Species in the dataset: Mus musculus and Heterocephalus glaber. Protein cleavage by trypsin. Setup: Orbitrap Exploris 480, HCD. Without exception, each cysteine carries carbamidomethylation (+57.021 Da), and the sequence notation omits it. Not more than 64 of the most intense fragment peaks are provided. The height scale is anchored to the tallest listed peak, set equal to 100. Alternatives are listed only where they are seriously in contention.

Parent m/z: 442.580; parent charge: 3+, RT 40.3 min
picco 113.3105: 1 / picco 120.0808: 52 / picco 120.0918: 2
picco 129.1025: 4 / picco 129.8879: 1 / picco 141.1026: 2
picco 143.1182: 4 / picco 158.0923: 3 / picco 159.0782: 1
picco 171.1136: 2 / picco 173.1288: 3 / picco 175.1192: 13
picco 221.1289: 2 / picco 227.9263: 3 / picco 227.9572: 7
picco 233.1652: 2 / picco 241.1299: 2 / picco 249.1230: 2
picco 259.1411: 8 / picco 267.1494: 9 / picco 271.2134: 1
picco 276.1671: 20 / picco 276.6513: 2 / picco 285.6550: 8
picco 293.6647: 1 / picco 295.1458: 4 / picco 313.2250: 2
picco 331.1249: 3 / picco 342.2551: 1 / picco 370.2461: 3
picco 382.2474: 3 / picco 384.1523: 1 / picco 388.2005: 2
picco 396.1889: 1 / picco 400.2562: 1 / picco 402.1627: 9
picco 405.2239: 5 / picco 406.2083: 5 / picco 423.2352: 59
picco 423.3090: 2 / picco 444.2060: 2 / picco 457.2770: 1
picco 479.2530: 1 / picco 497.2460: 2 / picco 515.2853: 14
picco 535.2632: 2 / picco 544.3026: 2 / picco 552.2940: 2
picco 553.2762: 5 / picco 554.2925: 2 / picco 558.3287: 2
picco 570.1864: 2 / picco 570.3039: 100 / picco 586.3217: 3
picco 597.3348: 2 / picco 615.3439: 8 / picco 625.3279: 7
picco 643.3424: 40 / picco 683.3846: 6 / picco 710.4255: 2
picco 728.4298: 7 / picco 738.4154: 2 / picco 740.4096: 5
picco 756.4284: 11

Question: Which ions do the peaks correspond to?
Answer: y1 175.1192, y2 276.1671, y3 423.2352, y4 570.3039, y4²⁺ 285.6550, y5 683.3846, y6 740.4096, b3 313.2250, b4 400.2562, b5 515.2853, b6 586.3217, b6²⁺ 293.6647, b7 643.3424, b8 756.4284, y1-NH3 158.0923, y2-NH3 259.1411, y3-H2O 405.2239, y3-NH3 406.2083, y4-H2O 552.2940, y4-NH3 553.2762, y4-H2O²⁺ 276.6513, b4-H2O 382.2474, b7-H2O 625.3279, b8-H2O 738.4154, a6 558.3287, a7 615.3439, a8 728.4298, int(GI-CO) 143.1182, int(AS) 159.0782, int(GI) 171.1136, int(FT-CO) 221.1289, int(FT) 249.1230, int(FF-CO) 267.1494, int(FF) 295.1458, int(SDAG) 331.1249, F immonium 120.0808

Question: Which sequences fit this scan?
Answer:
1. KLASDAGIFFTR (confidence 0.99)

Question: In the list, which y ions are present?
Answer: y1, y2, y3, y4, y5 and y6.

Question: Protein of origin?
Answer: Endophilin-B2 (Sh3glb2, Q8R3V5, Mus musculus), residues 7 to 18; the same sequence is also encoded elsewhere (other genes: 1).

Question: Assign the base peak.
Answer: The ion y4 accounts for m/z 570.3039: the last 4 residues (FFTR), charge 1+.